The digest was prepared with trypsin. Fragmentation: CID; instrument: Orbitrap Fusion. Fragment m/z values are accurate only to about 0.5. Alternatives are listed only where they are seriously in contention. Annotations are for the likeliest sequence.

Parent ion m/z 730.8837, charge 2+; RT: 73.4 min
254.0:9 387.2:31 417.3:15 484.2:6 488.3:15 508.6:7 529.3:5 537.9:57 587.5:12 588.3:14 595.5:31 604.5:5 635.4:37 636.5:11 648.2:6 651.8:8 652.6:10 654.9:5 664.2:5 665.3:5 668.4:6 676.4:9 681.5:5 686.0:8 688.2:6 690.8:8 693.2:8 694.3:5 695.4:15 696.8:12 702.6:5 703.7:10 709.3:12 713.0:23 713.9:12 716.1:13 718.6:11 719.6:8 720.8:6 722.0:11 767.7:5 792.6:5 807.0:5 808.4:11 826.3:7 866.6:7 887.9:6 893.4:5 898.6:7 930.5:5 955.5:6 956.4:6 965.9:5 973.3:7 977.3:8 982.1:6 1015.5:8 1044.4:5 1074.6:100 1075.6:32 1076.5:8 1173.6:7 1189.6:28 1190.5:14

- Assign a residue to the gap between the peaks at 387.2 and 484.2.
  Spacing 97.0 -> proline (P), residue mass 97.1.

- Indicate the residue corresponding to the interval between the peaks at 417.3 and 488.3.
  A gap of 71.0 fits alanine (A), residue mass 71.0.

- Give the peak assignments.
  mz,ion
417.3,y3 +ELR
488.3,y4 +A
635.4,y5 +F
1074.6,y9
537.9,y9^2+
1189.6,y10 +D
595.5,y10^2+
651.8,y11^2+ +I
695.4,y12^2+ +S
387.2,b4
484.2,b5 +P
826.3,b8 +DQV
1044.4,b10 +FA
1173.6,b11 +E
254.0,b3-H2O
709.3,b7-H2O
808.4,b8-H2O
955.5,b9-H2O
956.4,b9-NH3
722.0,precursor-H2O^2+
636.5,y5 isotope
1075.6,y9 isotope
1190.5,y10 isotope

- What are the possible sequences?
  #1 ASIDPDQVFAELR [very strong]

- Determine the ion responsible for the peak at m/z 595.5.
  Assignment for m/z 595.5: y10^2+, i.e. the last 10 residues (DPDQVFAELR), charge 2+.

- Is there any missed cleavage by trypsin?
  Zero.